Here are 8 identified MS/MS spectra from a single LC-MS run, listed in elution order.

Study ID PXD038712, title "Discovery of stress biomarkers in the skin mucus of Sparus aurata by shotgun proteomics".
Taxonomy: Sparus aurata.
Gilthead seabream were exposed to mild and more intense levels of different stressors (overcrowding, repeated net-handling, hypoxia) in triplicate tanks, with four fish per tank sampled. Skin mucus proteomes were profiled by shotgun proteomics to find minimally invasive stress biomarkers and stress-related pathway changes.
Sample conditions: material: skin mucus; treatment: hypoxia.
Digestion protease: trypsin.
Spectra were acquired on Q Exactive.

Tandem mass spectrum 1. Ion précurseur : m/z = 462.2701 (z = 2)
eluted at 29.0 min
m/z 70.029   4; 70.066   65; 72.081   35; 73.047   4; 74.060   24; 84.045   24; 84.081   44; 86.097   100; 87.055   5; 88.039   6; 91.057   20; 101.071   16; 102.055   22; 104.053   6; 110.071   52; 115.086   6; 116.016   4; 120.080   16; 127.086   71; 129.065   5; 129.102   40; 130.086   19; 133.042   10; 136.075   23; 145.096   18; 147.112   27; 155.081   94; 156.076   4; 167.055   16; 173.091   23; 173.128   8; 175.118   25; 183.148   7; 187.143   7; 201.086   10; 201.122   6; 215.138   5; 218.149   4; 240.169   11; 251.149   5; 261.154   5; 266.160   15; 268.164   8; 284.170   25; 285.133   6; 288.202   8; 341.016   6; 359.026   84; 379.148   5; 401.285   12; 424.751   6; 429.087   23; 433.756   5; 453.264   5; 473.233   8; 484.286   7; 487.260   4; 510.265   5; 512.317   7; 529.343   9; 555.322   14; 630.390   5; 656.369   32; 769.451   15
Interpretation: GPLTASIHK, confident, 99%
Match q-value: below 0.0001
Annotated peaks:
70.07	imm. P
74.06	imm. T
84.08	imm. K-NH3
86.10	imm. L/I
110.07	imm. H
127.09	a2
129.10	y1-H2O
130.09	y1-NH3
145.10	internal-TA-CO
147.11	y1
155.08	b2
173.09	internal-TA
173.13	internal-SI-CO
187.14	internal-LT-CO
201.12	internal-SI
215.14	internal-LT
240.17	a3
251.15	internal-IH
266.16	y2-H2O
268.16	b3
284.17	y2
424.75	y8-H2O++
433.76	y8++
453.26	p-H2O++
484.29	y4
555.32	y5
656.37	y6
769.45	y7

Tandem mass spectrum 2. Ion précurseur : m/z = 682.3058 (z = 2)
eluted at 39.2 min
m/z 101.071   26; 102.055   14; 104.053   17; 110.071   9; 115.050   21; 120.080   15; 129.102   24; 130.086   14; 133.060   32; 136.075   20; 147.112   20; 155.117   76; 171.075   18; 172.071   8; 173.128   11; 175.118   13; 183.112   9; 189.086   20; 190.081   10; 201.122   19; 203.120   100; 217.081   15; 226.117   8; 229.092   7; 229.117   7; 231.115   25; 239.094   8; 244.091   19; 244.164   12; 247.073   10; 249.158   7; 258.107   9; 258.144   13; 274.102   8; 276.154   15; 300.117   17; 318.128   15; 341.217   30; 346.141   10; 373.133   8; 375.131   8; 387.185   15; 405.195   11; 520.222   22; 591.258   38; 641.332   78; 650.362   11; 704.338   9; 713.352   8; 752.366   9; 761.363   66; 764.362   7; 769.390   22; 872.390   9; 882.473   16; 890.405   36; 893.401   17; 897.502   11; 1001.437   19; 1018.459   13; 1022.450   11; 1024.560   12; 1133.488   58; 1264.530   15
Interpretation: VMDQEGLADEEK, confident, 99%
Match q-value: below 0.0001
Annotated peaks:
101.07	imm. Q
102.06	imm. E
104.05	imm. M
129.10	y1-H2O
130.09	y1-NH3
147.11	y1
203.12	a2
231.12	b2
244.09	internal-DQ
247.07	internal-MD
258.11	internal-QE
258.14	y2-H2O
276.15	y2
346.14	b3
373.13	internal-DQE
375.13	internal-MDQ
387.19	y3-H2O
405.20	y3
520.22	y4
591.26	y5
704.34	y6
761.36	y7
872.39	y8-H2O
890.41	y8
1001.44	y9-NH3
1018.46	y9
1133.49	y10
1264.53	y11
Likely interfering peptide: TSEYLQPNPASR/2 at m/z 681.84, with y1 175.12, b2 189.09, b3 318.13, y6 641.33, y7 769.39, y8 882.47

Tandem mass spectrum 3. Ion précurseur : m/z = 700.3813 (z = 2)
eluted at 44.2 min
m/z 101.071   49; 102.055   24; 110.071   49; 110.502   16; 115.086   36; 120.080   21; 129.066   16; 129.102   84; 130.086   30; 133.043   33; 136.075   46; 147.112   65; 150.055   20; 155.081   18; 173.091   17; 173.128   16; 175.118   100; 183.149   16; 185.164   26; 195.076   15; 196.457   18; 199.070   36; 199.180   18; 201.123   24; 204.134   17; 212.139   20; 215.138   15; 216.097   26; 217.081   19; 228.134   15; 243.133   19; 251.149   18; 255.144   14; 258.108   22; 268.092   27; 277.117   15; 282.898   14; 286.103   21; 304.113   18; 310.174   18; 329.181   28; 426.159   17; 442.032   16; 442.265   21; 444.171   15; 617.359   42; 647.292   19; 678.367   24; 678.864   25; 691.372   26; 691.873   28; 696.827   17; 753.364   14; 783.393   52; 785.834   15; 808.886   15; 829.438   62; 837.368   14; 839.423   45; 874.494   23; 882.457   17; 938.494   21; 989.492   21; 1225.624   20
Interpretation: ATLERPDVITER, fairly confident, 90%
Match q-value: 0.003
Annotated peaks:
102.06	imm. E
155.08	b2-H2O
173.09	b2
175.12	y1
617.36	y5
691.37	p-H2O++
691.87	p-NH3++
783.39	b7
829.44	y7
882.46	b8
1225.62	b11

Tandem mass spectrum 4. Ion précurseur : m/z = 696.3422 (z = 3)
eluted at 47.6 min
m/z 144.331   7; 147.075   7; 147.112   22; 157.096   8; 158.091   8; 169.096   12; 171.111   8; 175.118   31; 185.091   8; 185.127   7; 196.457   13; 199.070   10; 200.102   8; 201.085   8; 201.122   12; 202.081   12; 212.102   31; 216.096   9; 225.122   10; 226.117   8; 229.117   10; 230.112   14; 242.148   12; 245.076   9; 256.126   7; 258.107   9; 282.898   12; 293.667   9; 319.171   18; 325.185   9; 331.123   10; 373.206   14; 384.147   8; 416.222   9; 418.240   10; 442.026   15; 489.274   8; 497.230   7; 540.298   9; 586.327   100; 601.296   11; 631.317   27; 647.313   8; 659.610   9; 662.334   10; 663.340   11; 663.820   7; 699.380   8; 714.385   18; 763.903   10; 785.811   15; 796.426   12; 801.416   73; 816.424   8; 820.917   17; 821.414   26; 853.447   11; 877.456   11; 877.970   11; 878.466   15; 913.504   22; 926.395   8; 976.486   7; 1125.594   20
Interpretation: SSTGSLGGNSNPNISQPAVGSR, fairly confident, 90%
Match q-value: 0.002
Annotated peaks:
147.08	a2
158.09	y1-NH3
175.12	y1
258.11	b3-H2O
293.67	y6++
319.17	y3
325.19	internal-PNI
418.24	y4
489.27	y5
586.33	y6
714.39	y7
801.42	y8
1125.59	y11

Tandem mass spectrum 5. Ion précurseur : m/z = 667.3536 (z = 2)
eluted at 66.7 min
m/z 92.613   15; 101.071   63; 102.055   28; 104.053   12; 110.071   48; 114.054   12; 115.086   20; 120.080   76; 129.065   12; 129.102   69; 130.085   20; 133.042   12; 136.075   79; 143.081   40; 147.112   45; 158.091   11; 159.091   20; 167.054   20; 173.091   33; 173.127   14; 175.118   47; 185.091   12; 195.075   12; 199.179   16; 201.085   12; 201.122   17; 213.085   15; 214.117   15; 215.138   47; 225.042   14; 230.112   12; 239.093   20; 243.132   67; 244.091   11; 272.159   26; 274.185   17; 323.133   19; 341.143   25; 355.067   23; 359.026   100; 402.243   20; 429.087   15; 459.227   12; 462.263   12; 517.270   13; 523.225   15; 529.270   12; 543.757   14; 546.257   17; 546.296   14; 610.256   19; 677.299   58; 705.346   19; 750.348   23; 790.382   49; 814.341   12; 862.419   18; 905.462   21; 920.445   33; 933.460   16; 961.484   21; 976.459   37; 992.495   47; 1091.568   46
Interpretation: LEVSSLQDTVSR, confident, 99%
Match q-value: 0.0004
Annotated peaks:
101.07	imm. Q
102.06	imm. E
158.09	y1-NH3
175.12	y1
215.14	a2
243.13	b2
462.26	y4
705.35	y6
905.46	y8
992.50	y9
1091.57	y10

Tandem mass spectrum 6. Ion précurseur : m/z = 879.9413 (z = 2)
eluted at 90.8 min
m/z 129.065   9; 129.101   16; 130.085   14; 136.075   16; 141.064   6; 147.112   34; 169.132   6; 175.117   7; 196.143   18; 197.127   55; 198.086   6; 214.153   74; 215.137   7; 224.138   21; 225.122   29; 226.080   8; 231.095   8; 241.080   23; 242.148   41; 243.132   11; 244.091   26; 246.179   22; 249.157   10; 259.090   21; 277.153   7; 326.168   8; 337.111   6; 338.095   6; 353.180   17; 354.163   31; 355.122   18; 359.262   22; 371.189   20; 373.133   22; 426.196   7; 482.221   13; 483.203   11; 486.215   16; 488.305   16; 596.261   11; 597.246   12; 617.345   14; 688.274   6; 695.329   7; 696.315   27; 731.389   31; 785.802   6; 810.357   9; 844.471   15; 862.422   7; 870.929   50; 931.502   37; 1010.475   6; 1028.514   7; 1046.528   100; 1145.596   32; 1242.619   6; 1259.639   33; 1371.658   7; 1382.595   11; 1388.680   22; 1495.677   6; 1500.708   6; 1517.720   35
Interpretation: QLEENVDSLNEELVK, confident, 99%
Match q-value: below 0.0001
Annotated peaks:
129.10	y1-H2O
130.09	y1-NH3
147.11	y1
214.15	a2
215.14	internal-LE-CO
224.14	b2-H2O
225.12	b2-NH3
226.08	internal-EN-H2O
231.10	internal-EE-CO
241.08	internal-EE-H2O
242.15	b2
243.13	internal-LE
244.09	internal-EN
246.18	y2
259.09	internal-EE
353.18	b3-H2O
354.16	b3-NH3
355.12	internal-EEN-H2O
359.26	y3
371.19	b3
373.13	internal-EEN
482.22	b4-H2O
483.20	b4-NH3
486.22	internal-LEEN
488.31	y4
596.26	b5-H2O
597.25	b5-NH3
617.35	y5
695.33	b6-H2O
696.32	b6-NH3
731.39	y6
810.36	b7-H2O
844.47	y7
870.93	p-H2O++
931.50	y8
1010.48	b9-H2O
1028.51	y9-H2O
1046.53	y9
1145.60	y10
1242.62	y11-NH3
1259.64	y11
1371.66	y12-NH3
1382.60	b12-H2O
1388.68	y12
1495.68	b13-H2O
1517.72	y13

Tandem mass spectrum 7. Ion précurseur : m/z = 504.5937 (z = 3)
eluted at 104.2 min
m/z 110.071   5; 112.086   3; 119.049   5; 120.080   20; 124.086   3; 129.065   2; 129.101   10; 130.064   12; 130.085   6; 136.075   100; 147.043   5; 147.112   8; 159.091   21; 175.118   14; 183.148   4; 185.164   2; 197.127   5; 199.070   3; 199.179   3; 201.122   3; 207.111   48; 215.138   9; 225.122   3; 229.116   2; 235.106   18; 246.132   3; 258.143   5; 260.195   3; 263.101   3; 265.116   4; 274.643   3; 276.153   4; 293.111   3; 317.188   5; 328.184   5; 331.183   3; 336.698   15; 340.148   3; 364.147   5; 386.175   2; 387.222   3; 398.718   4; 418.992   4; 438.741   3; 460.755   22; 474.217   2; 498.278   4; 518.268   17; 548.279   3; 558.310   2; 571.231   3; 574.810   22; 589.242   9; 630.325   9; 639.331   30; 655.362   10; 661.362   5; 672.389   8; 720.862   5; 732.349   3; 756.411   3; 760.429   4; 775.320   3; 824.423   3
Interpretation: AYEIDFTPPFRR, confident, 99%
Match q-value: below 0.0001
Annotated peaks:
112.09	imm. R-NH3
120.08	imm. F
136.08	imm. Y
175.12	y1
201.12	internal-ID-CO
207.11	a2
229.12	internal-ID
235.11	b2
263.10	internal-DF
265.12	internal-YE-CO
293.11	internal-YE
328.18	y5-NH3++
336.70	y5++
364.15	b3
387.22	y6++
460.76	y7++
498.28	internal-PPFR
518.27	y8++
558.31	y4-NH3
574.81	y9++
630.33	y10-H2O++
639.33	y10++
655.36	y5-NH3
672.39	y5
720.86	y11++
756.41	y6-NH3

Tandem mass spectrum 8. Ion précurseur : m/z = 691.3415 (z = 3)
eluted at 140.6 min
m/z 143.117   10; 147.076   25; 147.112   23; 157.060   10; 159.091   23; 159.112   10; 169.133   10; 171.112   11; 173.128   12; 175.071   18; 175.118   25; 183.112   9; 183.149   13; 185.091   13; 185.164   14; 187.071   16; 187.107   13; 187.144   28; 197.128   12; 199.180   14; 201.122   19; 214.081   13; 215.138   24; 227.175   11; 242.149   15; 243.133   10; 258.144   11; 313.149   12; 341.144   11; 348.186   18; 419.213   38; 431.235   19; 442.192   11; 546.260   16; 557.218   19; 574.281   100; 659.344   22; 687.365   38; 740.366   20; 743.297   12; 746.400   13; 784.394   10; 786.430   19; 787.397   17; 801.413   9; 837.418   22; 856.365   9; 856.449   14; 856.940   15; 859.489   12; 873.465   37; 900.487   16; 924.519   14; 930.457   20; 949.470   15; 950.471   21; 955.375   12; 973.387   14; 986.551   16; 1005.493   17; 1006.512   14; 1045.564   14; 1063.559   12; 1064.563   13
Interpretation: SSGEGNSSALHWLADLATQK, fairly confident, 90%
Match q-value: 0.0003
Annotated peaks:
147.08	a2
147.11	y1
157.06	b2-H2O
159.09	imm. W
175.07	b2
214.08	b3-H2O
258.14	y2-NH3
746.40	y7
859.49	y8
949.47	y18++
1045.56	y9
Likely interfering peptide: ETPSQEDWLISVLPENSK/3 at m/z 691.34, with y3 348.19, y5 574.28, y6 687.37, y7 786.43, y8 873.47, b8 973.39, y9 986.55